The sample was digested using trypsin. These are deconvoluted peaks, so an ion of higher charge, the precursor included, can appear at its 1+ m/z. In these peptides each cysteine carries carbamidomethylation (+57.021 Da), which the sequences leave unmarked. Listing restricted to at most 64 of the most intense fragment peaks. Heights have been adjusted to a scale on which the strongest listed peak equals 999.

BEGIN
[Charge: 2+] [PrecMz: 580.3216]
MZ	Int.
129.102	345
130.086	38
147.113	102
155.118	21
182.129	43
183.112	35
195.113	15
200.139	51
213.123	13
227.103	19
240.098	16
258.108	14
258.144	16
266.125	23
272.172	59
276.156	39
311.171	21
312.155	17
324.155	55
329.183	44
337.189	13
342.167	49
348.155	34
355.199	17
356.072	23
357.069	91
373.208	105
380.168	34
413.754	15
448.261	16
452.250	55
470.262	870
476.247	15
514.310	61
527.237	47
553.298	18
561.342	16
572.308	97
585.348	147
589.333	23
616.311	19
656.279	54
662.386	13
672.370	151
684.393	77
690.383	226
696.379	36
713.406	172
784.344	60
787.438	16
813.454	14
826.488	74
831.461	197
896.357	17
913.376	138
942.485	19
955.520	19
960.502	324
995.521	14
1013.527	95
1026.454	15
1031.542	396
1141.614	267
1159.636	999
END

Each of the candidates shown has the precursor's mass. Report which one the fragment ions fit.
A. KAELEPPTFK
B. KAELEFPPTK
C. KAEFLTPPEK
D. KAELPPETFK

C fits best. The number of matched b and y ions is 8 for A, 8 for B, 15 for C and 8 for D.

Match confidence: 99%
Peak annotations: 147.113 (y1); 276.156 (y2); 373.208 (y3); 470.262 (y4); 684.393 (y6); 831.461 (y7); 960.502 (y8); 1031.542 (y9); 200.139 (b2); 329.183 (b3); 476.247 (b4); 589.333 (b5); 690.383 (b6); 787.438 (b7); 1013.527 (b9); 129.102 (y1-H2O); 130.086 (y1-NH3); 258.144 (y2-H2O); 355.199 (y3-H2O); 452.250 (y4-H2O); 553.298 (y5-H2O); 813.454 (y7-H2O); 942.485 (y8-H2O); 182.129 (b2-H2O); 183.112 (b2-NH3); 311.171 (b3-H2O); 312.155 (b3-NH3); 572.308 (b5-NH3); 672.370 (b6-H2O); 995.521 (b9-H2O); 561.342 (a5); 662.386 (a6); 1159.636 (precursor); 195.113 (int PP); 227.103 (int PE); 324.155 (int PPE); 348.155 (int AEF)